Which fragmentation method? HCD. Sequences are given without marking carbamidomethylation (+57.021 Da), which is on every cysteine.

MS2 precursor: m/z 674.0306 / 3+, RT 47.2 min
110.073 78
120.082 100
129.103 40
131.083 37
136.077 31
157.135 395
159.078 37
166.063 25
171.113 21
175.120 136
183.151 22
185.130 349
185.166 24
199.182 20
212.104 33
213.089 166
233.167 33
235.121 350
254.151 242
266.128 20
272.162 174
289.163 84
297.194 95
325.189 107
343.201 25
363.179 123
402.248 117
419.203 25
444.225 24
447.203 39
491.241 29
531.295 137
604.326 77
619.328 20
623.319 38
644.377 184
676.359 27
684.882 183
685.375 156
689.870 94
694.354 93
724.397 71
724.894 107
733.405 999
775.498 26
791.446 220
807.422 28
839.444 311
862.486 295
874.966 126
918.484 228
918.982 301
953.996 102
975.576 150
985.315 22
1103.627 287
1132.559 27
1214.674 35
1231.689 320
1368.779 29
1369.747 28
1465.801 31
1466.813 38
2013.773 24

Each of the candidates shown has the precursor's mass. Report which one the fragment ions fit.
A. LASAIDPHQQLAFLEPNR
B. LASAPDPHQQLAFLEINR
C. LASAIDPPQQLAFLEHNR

B (LASAPDPHQQLAFLEINR). Counting the matched b and y ions gives 9 for A, 20 for B and 10 for C.

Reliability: firm, 99%
Interpreted peaks: 733.41: y12^2, 157.14: a2, 235.12: int PH, 185.13: b2, 1231.69: y10, 839.44: y14^2, 918.98: y16^2 isotope, 862.49: y7, 1103.63: y9, 254.15: b3-H2O, 918.48: y16^2, 791.45: y6, 644.38: y5, 684.88: y11^2, 272.16: b3, 213.09: int PD, 975.58: y8, 531.30: y4, 175.12: y1, 874.97: y15^2, 363.18: int PHQ, 402.25: y3, 724.89: y12-NH3^2, 325.19: b4-H2O, 954.00: y17^2, 120.08: immonium F, 289.16: y2, 110.07: immonium H, 604.33: int PHQQL, 724.40: y12-H2O^2, 447.20: int PDPH, 1466.81: y12 isotope, 131.08: int AS-CO, 159.08: int AS, 1214.67: y10-NH3, 1465.80: y12, 491.24: int PHQQ, 676.36: y11-NH3^2, 343.20: b4, 266.13: int HQ